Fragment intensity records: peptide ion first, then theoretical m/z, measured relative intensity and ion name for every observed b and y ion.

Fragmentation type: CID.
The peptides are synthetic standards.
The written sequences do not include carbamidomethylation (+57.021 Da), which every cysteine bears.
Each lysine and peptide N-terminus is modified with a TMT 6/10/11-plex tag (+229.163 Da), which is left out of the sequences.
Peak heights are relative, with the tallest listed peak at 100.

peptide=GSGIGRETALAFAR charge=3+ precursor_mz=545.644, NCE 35
175.119 15 y1
197.116 4 y3(2+)
246.156 4 y2
287.192 4 b1
374.224 4 b2
379.230 47 b6(2+)
393.224 13 y3
431.245 36 b3
443.751 21 b7(2+)
464.262 40 y4
494.275 6 b8(2+)
517.791 11 y9(2+)
529.793 15 b9(2+)
577.346 40 y5
586.335 38 b10(2+)
601.351 19 b5
602.844 9 y11(2+)
621.854 100 b11(2+)
631.354 11 y12(2+)
648.383 36 y6
674.870 6 y13(2+)
695.388 92 b12(2+)
730.907 72 b13(2+)
749.430 40 y7
878.473 36 y8
1242.700 4 b11

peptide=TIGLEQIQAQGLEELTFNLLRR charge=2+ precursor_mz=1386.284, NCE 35
444.304 9 y3
501.323 18 b3
557.388 6 y4
614.407 21 b4
671.431 4 y5
702.404 3 y11(2+)
730.915 3 y12(2+)
743.450 29 b5
794.944 1 y13(2+)
830.462 4 y14(2+)
871.509 49 b6
919.547 4 y7
984.593 41 b7
1015.063 28 y17(2+)
1032.631 26 y8
1079.584 6 y18(2+)
1112.651 47 b8
1136.126 6 y19(2+)
1161.674 40 y9
1164.636 34 y20(2+)
1183.688 50 b9
1221.178 22 y21(2+)
1290.716 29 y10
1299.229 91 b21(2+)
1311.747 35 b10
1368.768 100 b11
1403.801 15 y11
1460.822 22 y12
1481.853 28 b12
1588.881 10 y13
1610.895 56 b13
1659.918 9 y14
1739.938 43 b14
1787.976 6 y15
1853.022 16 b15
1901.060 7 y16

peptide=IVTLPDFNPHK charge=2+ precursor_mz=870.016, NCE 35
343.254 21 b1
376.276 55 y1
442.323 30 b2
513.335 13 y2
542.293 6 y7(2+)
543.370 49 b3
598.835 1 y8(2+)
610.387 56 y3
649.359 1 y9(2+)
656.454 59 b4
682.382 6 b10(2+)
698.893 8 y10(2+)
724.430 7 y4
753.507 5 b5
871.499 3 y5
986.526 5 y6
1015.603 5 b7
1083.578 100 y7
1129.646 21 b8
1196.662 10 y8
1226.698 3 b9
1297.710 20 y9
1363.757 5 b10
1396.779 19 y10

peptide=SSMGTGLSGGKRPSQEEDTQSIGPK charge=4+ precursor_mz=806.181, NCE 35
376.276 27 y1
473.328 49 y2
526.633 7 b12(3+)
530.350 100 y3
535.275 2 b3
643.434 27 y4
693.344 5 b5
711.395 5 b11(2+)
716.709 17 b17(3+)
720.067 2 y15(3+)
730.466 37 y5
739.074 5 y16(3+)
750.365 7 b6
774.391 12 y12(2+)
787.092 7 y18(3+)
788.734 22 b19(3+)
789.445 15 b12(2+)
822.918 15 y13(2+)
837.972 2 b13(2+)
843.794 2 y20(3+)
858.525 5 y6
863.449 5 b7
877.477 2 y21(3+)
896.484 5 y22(3+)
949.483 5 b24(3+)
950.481 2 b8
959.572 41 y7
969.174 10 y24(3+)
1007.503 5 b9
1010.038 2 b16(2+)
1074.599 10 y8
1108.108 2 y16(2+)
1132.073 17 b18(2+)
1136.619 2 y17(2+)
1182.597 5 b19(2+)
1203.642 5 y9
1246.626 5 b20(2+)
1290.142 5 b21(2+)
1346.684 2 b22(2+)
1375.195 5 b23(2+)

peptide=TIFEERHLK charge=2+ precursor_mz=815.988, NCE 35
331.218 27 b1
376.276 100 y1
444.302 36 b2
489.360 27 y2
503.282 9 b6(2+)
571.811 18 b7(2+)
591.370 27 b3
594.340 9 y7(2+)
626.419 55 y3
628.353 45 b8(2+)
650.882 18 y8(2+)
720.413 91 b4
782.520 91 y4
849.456 55 b5
911.562 73 y5
1005.557 36 b6
1040.605 9 y6
1142.616 9 b7
1187.673 36 y7
1255.700 45 b8
1300.757 18 y8

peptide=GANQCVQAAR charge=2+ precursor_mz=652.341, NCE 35
246.156 6 y2
287.192 24 b1
317.193 15 y3
358.229 29 b2
416.708 6 y7(2+)
445.252 28 y4
472.272 57 b3
473.730 6 y8(2+)
509.248 3 y9(2+)
544.320 19 y5
600.330 51 b4
704.351 39 y6
760.361 70 b5
832.409 48 y7
859.429 100 b6
946.452 45 y8
987.488 90 b7
1017.489 29 y9
1058.525 66 b8
1129.562 81 b9

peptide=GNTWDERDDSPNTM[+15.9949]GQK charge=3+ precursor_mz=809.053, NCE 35
561.356 4 y3
602.283 12 b8(2+)
659.797 100 b9(2+)
703.313 4 b10(2+)
747.364 4 y11(2+)
932.431 4 b6
1107.567 19 y8

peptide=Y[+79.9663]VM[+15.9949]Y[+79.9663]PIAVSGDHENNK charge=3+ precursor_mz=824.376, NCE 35
302.684 4 y3(2+)
367.206 4 y4(2+)
376.276 47 y1
435.735 58 y5(2+)
473.200 27 b1
490.319 19 y2
493.249 4 y6(2+)
521.759 38 y7(2+)
565.275 100 y8(2+)
572.268 16 b2
604.362 49 y3
614.810 62 y9(2+)
650.328 54 y10(2+)
706.870 13 y11(2+)
719.304 47 b3
733.404 42 y4
755.397 52 y12(2+)
869.861 8 b12(2+)
870.463 26 y5
876.911 8 y13(2+)
950.429 3 y14(2+)
962.333 38 b4
985.490 13 y6
991.404 10 b14(2+)
999.963 13 y15(2+)
1042.511 11 y7
1048.425 23 b15(2+)
1059.386 4 b5
1129.544 28 y8
1172.470 18 b6
1228.612 8 y9
1243.507 17 b7
1299.649 8 y10
1342.576 15 b8
1412.733 8 y11
1509.786 1 y12
1601.656 5 b11